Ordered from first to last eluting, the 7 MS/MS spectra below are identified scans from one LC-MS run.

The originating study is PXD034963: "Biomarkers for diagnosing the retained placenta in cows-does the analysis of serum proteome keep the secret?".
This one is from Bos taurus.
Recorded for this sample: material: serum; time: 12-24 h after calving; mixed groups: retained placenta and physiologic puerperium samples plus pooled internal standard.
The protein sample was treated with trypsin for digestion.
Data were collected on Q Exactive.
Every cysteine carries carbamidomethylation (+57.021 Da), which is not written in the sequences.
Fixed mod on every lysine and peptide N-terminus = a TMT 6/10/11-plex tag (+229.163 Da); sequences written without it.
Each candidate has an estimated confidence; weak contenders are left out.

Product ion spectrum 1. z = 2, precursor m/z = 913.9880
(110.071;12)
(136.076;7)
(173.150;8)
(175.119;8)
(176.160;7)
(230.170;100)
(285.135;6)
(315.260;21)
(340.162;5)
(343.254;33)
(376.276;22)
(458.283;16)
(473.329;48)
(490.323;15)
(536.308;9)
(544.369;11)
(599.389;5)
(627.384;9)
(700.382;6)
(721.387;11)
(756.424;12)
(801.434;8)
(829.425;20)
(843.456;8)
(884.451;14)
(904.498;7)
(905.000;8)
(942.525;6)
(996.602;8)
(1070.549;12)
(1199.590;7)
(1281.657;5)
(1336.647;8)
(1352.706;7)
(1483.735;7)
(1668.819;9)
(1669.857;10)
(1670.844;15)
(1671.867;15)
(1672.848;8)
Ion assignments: cleaved tag at 230.170 | b1 at 343.254 | y1 at 376.276 | a1 at 315.260 | b2 at 490.323 | y5 at 884.451 | immonium H at 110.071 | b4 at 756.424 | y7 at 1070.549 | y4 at 721.387 | b3 at 627.384 | y2 at 536.308 | b5 at 843.456 | y9 at 1336.647 | immonium Y at 136.076 | y8 at 1199.590 | internal-FH at 285.135 | b6 at 942.525 | a3 at 599.389
Candidate: IFHESVYGQCK as its M+1 isotope
Estimated confidence: 0.99
Alternatives: none close
Chemical formula: C77[13C]8H130N18[15N]2O22S | Calculated mass: 1824.9598 Da | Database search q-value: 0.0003 | Residues whose order the peaks leave open: G8-Q9

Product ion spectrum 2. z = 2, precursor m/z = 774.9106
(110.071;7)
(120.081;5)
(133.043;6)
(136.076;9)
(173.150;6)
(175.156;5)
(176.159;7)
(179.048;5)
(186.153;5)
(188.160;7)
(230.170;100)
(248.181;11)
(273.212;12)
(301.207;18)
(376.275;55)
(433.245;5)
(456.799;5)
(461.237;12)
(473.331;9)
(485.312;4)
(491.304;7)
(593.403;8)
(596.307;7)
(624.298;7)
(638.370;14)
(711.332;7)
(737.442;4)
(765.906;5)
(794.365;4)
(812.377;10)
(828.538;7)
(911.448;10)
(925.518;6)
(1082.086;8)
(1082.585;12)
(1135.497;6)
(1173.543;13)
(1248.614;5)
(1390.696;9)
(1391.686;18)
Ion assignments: cleaved tag at 230.170 | y1 at 376.275 | b1 at 301.207 | y3 at 638.370 | b8 at 1173.543 | b2 at 461.237 | a1 at 273.212 | b5 at 812.377 | b6 at 911.448 | immonium Y at 136.076 | y2 at 491.304 | b3 at 624.298 | a3 at 596.307 | b4 at 711.332 | immonium C(cam) at 133.043 | y6 at 925.518 | immonium F at 120.081 | y8 at 1248.614 | a2 at 433.245 | precursor-H2O(2+) at 765.906 | y4 at 737.442 | b5-H2O at 794.365
Candidate: ACYSTVFDK
Estimated confidence: 0.99
Alternatives: none close
Chemical formula: C64[13C]8H111N13[15N]2O20S | Calculated mass: 1547.8060 Da | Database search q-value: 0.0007 | Specificity: one end was not made by the enzyme | Residues whose order the peaks leave open: none

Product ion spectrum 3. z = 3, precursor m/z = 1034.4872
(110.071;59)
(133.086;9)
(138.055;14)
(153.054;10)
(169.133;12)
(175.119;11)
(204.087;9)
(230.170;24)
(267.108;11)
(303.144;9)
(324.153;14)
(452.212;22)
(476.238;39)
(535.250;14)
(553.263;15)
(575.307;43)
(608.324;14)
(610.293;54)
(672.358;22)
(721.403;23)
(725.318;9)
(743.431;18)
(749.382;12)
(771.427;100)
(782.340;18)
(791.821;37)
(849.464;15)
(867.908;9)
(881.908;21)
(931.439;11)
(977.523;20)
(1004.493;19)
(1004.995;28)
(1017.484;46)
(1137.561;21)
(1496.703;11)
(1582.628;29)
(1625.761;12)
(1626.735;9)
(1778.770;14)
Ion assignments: b5 at 771.427 | immonium H at 110.071 | y5 at 610.293 | b3 at 575.307 | b2 at 476.238 | y13(2+) at 791.821 | y13 at 1582.628 | cleaved tag at 230.170 | b4 at 672.358 | internal-PPEQ at 452.212 | a5 at 743.431 | y7 at 782.340 | internal-PPEQT at 553.263 | internal-PPE at 324.153 | y15 at 1778.770 | y1 at 175.119 | y6 at 725.318
Candidate: MDVPVPPEQTPVPQDCYHGN[Deamidated]GQSYR
Estimated confidence: 0.90
Alternatives: none close
Chemical formula: C131[13C]4H202N35[15N]O44S2 | Calculated mass: 3100.4222 Da | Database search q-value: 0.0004 | Residues whose order the peaks leave open: M1-D2, P6-T10, P11-V12, P13-H18, G21-Y24

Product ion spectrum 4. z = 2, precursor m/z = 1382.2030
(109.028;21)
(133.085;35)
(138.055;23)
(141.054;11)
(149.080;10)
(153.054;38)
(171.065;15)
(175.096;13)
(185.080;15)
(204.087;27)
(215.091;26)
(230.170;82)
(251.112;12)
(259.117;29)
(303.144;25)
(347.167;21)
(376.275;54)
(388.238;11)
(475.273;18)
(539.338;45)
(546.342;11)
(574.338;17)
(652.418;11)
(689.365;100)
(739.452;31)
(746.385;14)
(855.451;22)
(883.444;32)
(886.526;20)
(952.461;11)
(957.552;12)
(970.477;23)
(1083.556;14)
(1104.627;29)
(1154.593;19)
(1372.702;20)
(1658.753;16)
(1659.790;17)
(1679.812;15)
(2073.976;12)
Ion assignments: b5 at 689.365 | cleaved tag at 230.170 | y1 at 376.275 | y2 at 539.338 | b7 at 883.444 | y4 at 739.452 | y7 at 1104.627 | b8 at 970.477 | a7 at 855.451 | y5 at 886.526 | precursor-H2O(2+) at 1372.702 | b10 at 1154.593 | b3 at 475.273 | b4 at 574.338 | b9 at 1083.556 | b6 at 746.385 | y6 at 957.552 | a4 at 546.342 | b8-H2O at 952.461 | y3 at 652.418 | b2 at 388.238
Candidate: GTSVDGHSLASSNTDFAFSLYK as its M+1 isotope
Estimated confidence: 0.95
Alternatives: none close
Chemical formula: C117[13C]8H190N28[15N]2O40 | Calculated mass: 2761.3965 Da | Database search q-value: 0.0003 | Residues whose order the peaks leave open: G1-T2, S11-D15

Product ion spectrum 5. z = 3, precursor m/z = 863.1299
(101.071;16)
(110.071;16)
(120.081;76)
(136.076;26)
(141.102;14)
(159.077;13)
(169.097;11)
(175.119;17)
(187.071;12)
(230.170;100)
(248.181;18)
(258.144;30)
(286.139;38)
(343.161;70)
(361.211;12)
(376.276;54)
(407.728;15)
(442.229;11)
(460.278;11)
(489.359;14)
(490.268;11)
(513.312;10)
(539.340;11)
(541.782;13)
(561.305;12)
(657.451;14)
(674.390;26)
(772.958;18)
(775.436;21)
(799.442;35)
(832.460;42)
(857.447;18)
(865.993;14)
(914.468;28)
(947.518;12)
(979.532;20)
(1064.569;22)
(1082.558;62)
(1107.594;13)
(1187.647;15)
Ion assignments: cleaved tag at 230.170 | immonium F at 120.081 | internal-QVD at 343.161 | y10 at 1082.558 | b6 at 832.460 | internal-VDA at 286.139 | y7 at 799.442 | y8 at 914.468 | b4 at 674.390 | y20(2+) at 1064.569 | b5 at 775.436 | b7 at 979.532 | precursor-NH3(3+) at 857.447 | y1 at 175.119 | immonium Q at 101.071 | internal-PA-CO at 141.102 | internal-TG at 159.077 | y10(2+) at 541.782 | b8 at 1107.594 | internal-DA at 187.071 | b3 at 561.305 | internal-PA at 169.097 | y4 at 513.312
Candidate: TETITGFQVDAIPAN[Deamidated]GQTPIQR
Estimated confidence: 0.90
Alternatives: none close
Chemical formula: C110[13C]4H184N29[15N]O38 | Calculated mass: 2586.3492 Da | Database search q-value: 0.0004 | Residues whose order the peaks leave open: T1-E2, V9-I12, P13-A14, G16-T18, P19-Q21

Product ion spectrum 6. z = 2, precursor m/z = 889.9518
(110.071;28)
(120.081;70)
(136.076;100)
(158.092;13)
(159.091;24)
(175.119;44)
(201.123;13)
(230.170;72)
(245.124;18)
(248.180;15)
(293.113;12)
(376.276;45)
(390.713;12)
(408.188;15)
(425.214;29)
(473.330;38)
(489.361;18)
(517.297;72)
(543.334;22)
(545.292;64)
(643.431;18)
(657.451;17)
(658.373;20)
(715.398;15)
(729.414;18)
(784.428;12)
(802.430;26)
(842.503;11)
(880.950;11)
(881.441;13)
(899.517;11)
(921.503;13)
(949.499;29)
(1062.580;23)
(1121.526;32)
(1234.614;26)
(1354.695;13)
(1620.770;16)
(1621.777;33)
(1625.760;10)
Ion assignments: immonium Y at 136.076 | a3 at 517.297 | cleaved tag at 230.170 | immonium F at 120.081 | b3 at 545.292 | y1 at 175.119 | y9 at 1121.526 | y3 at 425.214 | b7 at 949.499 | b6 at 802.430 | y10 at 1234.614 | b8 at 1062.580 | b4 at 658.373 | y2-NH3 at 245.124 | b5 at 715.398 | y3-NH3 at 408.188 | precursor-NH3(2+) at 881.441 | b10 at 1354.695 | a7 at 921.503 | y1-NH3 at 158.092 | internal-YE at 293.113 | precursor-H2O(2+) at 880.950
Candidate: D[Dehydrated]AFLGSFLYEYSR
Estimated confidence: 0.85
Alternatives: none close
Chemical formula: C82[13C]4H120N17[15N]O23 | Calculated mass: 1777.8878 Da | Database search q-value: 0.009 | Residues whose order the peaks leave open: D1-F3, Y9-E10, Y11-S12

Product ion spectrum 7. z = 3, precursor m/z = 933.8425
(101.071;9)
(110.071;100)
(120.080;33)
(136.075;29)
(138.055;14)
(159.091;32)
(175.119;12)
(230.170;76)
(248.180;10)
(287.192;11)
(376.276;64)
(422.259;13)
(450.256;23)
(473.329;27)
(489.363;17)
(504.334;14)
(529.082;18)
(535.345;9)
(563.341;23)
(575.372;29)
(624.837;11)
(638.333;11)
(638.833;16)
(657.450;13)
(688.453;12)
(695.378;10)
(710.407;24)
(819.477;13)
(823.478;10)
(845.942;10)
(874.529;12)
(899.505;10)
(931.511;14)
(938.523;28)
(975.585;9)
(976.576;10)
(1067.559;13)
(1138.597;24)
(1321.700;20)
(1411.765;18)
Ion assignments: immonium H at 110.071 | cleaved tag at 230.170 | y1 at 376.276 | immonium F at 120.080 | immonium W at 159.091 | immonium Y at 136.075 | y3 at 575.372 | b6 at 938.523 | b8 at 1138.597 | b4 at 710.407 | b2 at 450.256 | b3 at 563.341 | y10 at 1411.765 | b9(2+)+i at 638.833 | y2 at 504.334 | y14(2+) at 931.511 | b7 at 1067.559 | a2 at 422.259 | y4 at 688.453 | y5 at 874.529 | b9(2+) at 638.333 | b1 at 287.192 | a3 at 535.345 | immonium Q at 101.071 | y6 at 975.585
Candidate: GYIFIDEAHITEALTWLAQK with a sodium ion in place of a proton (+21.982 Da); the site is not settled
Estimated confidence: 0.90
Alternatives: none close